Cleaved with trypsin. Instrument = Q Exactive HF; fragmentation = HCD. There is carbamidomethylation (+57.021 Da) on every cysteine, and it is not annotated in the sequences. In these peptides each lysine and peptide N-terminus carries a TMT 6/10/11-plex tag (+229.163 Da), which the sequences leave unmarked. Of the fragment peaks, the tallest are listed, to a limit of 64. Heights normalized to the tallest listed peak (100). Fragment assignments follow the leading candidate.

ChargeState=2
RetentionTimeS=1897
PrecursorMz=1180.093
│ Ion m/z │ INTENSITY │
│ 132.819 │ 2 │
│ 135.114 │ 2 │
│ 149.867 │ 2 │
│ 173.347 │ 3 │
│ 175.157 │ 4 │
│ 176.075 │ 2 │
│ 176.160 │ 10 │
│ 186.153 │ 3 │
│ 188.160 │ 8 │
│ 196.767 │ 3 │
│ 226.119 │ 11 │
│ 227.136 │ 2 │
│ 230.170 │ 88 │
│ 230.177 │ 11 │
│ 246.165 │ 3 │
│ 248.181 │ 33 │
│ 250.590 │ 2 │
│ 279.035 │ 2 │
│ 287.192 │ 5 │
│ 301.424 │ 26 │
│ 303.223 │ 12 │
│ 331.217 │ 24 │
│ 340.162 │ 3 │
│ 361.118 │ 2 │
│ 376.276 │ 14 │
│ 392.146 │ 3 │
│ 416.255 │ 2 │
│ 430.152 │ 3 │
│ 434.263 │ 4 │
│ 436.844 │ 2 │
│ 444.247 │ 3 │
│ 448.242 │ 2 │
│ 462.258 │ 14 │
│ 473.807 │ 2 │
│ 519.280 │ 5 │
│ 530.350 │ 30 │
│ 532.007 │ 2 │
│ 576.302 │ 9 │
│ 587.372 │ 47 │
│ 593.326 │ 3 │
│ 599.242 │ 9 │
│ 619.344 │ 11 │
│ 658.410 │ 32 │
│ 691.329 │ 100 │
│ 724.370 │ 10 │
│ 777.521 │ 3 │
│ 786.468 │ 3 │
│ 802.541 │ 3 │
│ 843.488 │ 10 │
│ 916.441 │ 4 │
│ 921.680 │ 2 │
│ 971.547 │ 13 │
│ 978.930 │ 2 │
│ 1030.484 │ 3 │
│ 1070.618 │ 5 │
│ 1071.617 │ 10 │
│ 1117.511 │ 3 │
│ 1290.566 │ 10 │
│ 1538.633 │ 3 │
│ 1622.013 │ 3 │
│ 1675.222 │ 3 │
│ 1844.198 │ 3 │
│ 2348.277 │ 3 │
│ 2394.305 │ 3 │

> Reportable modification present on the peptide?
None to report.

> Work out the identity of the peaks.
691.329 (b5), 230.170 (whole tag), 587.372 (y4), 658.410 (y5), 530.350 (y3), 331.217 (b1), 376.276 (y1), 462.258 (b2), 971.547 (y9), 303.223 (a1), 226.119 (internal PQ), 843.488 (y7), 599.242 (internal PQNSGD), 576.302 (b4), 1070.618 (y10), 519.280 (b3), 434.263 (a2), 916.441 (b7), 786.468 (y6), 340.162 (internal PQN), 444.247 (b2-H2O), 593.326 (y11++), 1117.511 (b9), 1030.484 (b8), 361.118 (internal MGGD)

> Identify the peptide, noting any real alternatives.
TMGGDPQNSGDVGAGQAGPGK
Confidence: high
Could also be: none in contention